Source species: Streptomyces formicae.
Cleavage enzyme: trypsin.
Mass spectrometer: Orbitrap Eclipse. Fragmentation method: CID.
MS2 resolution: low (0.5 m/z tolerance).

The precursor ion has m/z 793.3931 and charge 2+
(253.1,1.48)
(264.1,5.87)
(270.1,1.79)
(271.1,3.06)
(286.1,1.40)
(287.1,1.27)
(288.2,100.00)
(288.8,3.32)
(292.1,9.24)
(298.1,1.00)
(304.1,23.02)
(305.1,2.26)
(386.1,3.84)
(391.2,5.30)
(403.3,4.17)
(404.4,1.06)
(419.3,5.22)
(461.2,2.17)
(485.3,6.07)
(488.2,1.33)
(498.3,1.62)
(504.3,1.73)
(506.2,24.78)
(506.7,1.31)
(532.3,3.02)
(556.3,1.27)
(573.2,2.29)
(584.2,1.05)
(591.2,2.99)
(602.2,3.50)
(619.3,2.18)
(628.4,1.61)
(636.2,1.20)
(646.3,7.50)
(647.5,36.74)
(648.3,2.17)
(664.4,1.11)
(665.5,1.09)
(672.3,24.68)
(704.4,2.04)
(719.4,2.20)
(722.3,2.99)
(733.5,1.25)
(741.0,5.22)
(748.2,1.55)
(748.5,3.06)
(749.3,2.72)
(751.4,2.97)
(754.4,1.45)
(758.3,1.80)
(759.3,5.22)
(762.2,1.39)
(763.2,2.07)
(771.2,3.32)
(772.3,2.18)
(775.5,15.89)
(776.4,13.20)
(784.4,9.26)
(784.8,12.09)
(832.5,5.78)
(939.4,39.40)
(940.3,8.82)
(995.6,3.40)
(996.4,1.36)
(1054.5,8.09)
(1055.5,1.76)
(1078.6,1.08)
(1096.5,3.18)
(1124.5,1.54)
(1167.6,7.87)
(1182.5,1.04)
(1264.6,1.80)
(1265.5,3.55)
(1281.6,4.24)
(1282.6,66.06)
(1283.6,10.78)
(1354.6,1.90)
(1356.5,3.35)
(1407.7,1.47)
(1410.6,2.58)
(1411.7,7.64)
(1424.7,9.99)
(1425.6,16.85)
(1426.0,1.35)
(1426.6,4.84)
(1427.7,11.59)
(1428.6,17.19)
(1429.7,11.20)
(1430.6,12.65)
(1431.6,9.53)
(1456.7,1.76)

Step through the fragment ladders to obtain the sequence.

The precursor has m/z 793.3931 and charge 2+, which gives a neutral mass of 1584.772 Da.

The y ions, taken from the C-terminus, build up from water plus a proton (19.018):
y2 304.1: +285.1 = a gap (could be E + R, or V + W, in either order)
y ion 591.2: +287.1 = a gap (could be M + R, or T + W, in either order)
y ion 939.4: +348.2 = residues left unassigned
y ion 1054.5: +115.1 = D
From the last y ion up to MH+: 531.3 = a gap (could be A + R, or L/I + N, or Q + V, after taking off the terminal +304.21, in either order)

Reading the b ions from the N-terminus, with a proton (1.007) as the start:
b2 532.3: +531.3 = a gap (could be A + R, or L/I + N, or Q + V, after taking off the terminal +304.21, in either order)
b3 647.5: +115.2 = D
b4 704.4: +56.9 = G
b5 832.5: +128.1 = Q
b6 995.6: +163.1 = Y
b7 1096.5: +100.9 = T
b ion 1282.6: +186.1 = a gap (could be W, or A + D, or E + G, or S + V, in either order)
b ion 1411.7: +129.1 = E
Mass difference, last b ion to MH+ minus H2O: 156.1 = R

Together the steps give <gap 531.3>DGQYT<gap 186.1>ER, with each open stretch written as its mass.

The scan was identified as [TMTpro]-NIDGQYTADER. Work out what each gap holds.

Gap 531.3 -> [TMTpro]-NI (531.334)
Gap 186.1 -> AD (186.064)
Peptide mass: 1584.770 Da (calculated).

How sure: very strong, 99%
Peak identities: y2 (304.1), b2 (532.3), y5-H2O (573.2), y5 (591.2), a3 (619.3), b3 (647.5), b3 13C (648.3), b4 (704.4), parent-H2O++ (784.4), b5 (832.5), y8 (939.4), y8 13C (940.3), b6 (995.6), b6 13C (996.4), y9 (1054.5), y9 13C (1055.5), b7 (1096.5), b9-NH3 (1265.5), b9 (1282.6), b9 13C (1283.6), b10 (1411.7)